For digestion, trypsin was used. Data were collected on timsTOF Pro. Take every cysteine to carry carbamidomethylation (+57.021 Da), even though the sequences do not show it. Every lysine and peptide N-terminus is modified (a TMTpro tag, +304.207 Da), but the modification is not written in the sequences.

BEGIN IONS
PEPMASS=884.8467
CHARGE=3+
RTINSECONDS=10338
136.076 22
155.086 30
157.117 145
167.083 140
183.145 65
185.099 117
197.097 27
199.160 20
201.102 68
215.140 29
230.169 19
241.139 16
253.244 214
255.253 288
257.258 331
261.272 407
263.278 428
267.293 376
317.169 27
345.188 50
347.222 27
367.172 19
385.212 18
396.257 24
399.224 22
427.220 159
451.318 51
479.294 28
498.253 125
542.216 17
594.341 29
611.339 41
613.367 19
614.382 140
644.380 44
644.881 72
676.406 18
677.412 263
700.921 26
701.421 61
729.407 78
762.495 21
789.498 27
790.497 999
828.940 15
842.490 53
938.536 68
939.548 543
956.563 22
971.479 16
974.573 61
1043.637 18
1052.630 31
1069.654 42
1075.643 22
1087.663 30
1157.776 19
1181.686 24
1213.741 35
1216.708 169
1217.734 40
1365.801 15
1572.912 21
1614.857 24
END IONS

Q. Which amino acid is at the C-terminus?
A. It is lysine (K).

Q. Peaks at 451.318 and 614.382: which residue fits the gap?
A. The gap is 163.064, which matches tyrosine (Y), residue mass 163.063.

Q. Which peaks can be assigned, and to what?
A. 790.497 (b(5)) | 939.548 (y(5)) | 677.412 (b(4)) | 1216.708 (b(9)) | 427.220 (int PSLE) | 614.382 (y(2)) | 498.253 (int PSLEA) | 729.407 (y(3)) | 974.573 (b(7)) | 842.490 (y(4)) | 451.318 (y(1)) | 1069.654 (b(8)-H2O) | 611.339 (int PSLEAI) | 1052.630 (y(6)) | 1087.663 (b(8)) | 956.563 (b(7)-H2O) | 136.076 (Imm-Y) | 1365.801 (y(9))

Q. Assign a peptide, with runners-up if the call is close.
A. STIAIPSLEAIAELPLDYK
Reliability: very high, 99%

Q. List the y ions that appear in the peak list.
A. y1, y2, y3, y4, y5, y6 and y9.

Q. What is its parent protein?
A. 5'-nucleotidase domain-containing protein 1 (Nt5dc1, A0A8C2MJB2), residues 408 to 426; the same sequence is also encoded elsewhere (other genes: 1).

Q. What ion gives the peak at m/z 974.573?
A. The ion at m/z 974.573 is b(7), corresponding to the first 7 residues (STIAIPS), charge 1+.

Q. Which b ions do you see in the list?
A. b4, b5, b7, b8 and b9.